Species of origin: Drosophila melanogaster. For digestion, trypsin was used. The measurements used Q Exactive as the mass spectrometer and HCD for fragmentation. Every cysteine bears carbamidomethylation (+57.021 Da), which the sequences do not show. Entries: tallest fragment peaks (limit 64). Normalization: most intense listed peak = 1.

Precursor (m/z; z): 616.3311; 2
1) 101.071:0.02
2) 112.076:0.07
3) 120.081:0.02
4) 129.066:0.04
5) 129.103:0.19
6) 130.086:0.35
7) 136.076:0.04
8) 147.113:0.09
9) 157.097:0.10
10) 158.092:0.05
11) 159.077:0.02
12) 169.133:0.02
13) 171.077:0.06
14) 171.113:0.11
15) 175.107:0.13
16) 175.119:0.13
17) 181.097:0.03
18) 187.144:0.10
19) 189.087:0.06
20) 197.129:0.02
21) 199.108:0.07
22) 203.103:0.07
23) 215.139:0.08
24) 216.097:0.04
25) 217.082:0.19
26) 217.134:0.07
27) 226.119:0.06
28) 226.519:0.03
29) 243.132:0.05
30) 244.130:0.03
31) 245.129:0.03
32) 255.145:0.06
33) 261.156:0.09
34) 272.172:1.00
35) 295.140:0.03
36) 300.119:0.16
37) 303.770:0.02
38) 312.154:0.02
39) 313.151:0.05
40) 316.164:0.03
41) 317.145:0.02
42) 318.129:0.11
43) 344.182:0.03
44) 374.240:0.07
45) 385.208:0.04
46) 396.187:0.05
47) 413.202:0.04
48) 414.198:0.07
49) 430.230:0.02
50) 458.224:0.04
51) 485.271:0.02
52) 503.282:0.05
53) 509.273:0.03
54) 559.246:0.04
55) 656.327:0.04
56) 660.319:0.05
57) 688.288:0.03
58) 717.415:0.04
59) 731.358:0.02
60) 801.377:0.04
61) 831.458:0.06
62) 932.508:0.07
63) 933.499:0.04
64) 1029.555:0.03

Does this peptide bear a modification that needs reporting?
No, none.

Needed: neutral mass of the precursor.
1230.648 Da [(m/z − 1.00728) × 2].

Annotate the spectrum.
147.113 y1
261.156 y2
374.240 y3
503.282 y4
717.415 y6
831.458 y7
932.508 y8
1029.555 y9
203.103 b2
129.103 y1-H2O
130.086 y1-NH3
244.130 y2-NH3
485.271 y4-H2O
175.107 a2
295.140 internal PTN-H2O
313.151 internal PTN
317.145 internal TNT
344.182 internal TLE
414.198 internal TPTN
430.230 internal TNTL
458.224 internal NTLE
656.327 internal PTNTLE

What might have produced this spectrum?
TTPTNTLELNK
Reliability: very high

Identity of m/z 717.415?
The ion at m/z 717.415 is y6, corresponding to the last 6 residues (TLELNK), charge 1+.